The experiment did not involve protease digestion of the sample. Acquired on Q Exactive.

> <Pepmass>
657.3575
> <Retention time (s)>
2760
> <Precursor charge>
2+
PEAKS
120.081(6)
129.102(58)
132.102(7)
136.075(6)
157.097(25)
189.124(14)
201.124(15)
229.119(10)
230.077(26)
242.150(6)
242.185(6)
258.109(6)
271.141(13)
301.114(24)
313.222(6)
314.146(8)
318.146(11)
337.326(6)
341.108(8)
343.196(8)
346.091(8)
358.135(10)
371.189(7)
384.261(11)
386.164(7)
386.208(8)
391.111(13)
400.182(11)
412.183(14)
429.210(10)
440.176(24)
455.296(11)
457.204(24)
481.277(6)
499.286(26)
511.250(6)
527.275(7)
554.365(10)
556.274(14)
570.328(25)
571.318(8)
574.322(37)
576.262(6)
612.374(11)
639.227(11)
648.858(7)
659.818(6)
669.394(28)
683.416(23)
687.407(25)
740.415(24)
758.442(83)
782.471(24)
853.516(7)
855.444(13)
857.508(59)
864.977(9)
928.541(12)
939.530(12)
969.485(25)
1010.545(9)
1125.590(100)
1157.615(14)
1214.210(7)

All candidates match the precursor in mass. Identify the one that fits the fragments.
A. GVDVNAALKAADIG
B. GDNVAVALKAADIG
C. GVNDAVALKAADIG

GVNDAVALKAADIG, labeled C.

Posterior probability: 99%
Assigned peaks: b12 1125.59; y8 758.44; y9 857.51; a2 129.10; y6 574.32; y7-H2O 669.39; internal ND 230.08; y7 687.41; b2 157.10; b5 457.20; b5-NH3 440.18; internal NDA 301.11; internal DI-CO 201.12; y2 189.12; y12 1157.62; b6 556.27; b3 271.14; y10 928.54; b10 939.53; internal VNDA 400.18; internal ALKA 384.26; a5 429.21; internal DI 229.12; b4 386.16; internal ALK 313.22; internal LK 242.19; internal AVA 242.15; internal AAD 258.11